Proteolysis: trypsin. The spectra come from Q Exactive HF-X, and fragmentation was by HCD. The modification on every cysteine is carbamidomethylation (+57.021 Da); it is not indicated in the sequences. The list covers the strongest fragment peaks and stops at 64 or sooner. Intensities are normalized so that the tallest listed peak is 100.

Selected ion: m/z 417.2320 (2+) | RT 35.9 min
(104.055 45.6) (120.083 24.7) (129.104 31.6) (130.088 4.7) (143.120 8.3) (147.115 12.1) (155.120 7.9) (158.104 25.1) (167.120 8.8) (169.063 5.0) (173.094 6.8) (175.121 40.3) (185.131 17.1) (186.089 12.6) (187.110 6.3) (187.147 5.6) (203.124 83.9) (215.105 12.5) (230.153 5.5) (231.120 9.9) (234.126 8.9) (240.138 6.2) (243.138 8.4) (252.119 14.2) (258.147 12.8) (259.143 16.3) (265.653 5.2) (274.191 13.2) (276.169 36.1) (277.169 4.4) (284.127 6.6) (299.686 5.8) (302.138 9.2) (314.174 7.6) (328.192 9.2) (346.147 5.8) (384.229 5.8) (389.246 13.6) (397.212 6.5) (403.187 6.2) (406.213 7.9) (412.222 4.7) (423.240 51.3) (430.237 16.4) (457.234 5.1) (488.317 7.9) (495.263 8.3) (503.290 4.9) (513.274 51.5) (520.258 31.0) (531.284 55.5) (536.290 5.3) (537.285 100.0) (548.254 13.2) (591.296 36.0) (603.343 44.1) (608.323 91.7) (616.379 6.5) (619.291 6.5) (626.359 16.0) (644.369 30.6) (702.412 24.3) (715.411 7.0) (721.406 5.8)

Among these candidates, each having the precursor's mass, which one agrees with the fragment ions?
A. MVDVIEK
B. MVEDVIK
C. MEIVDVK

Answer: A
Matched b and y ions by option: 7 for A, 4 for B and 2 for C.

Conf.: near certain, 99%
Identified fragments: 104.055 (M immonium), 129.104 (y1-H2O), 130.088 (y1-NH3), 147.115 (y1), 203.124 (a2), 231.120 (b2), 258.147 (y2-H2O), 314.174 (int(VDV)), 328.192 (int(DVI)), 346.147 (b3), 389.246 (y3), 457.234 (int(DVIE)), 488.317 (y4), 603.343 (y5), 702.412 (y6)
Probably mixed in: KTAETLANFTR/3 at m/z 417.90, with 175.121 (y1), 230.153 (b2), 276.169 (y2), 423.240 (y3), 430.237 (b4), 531.284 (b5), 537.285 (y4), 608.323 (y5), 644.369 (b6), 715.411 (b7), 721.406 (y6)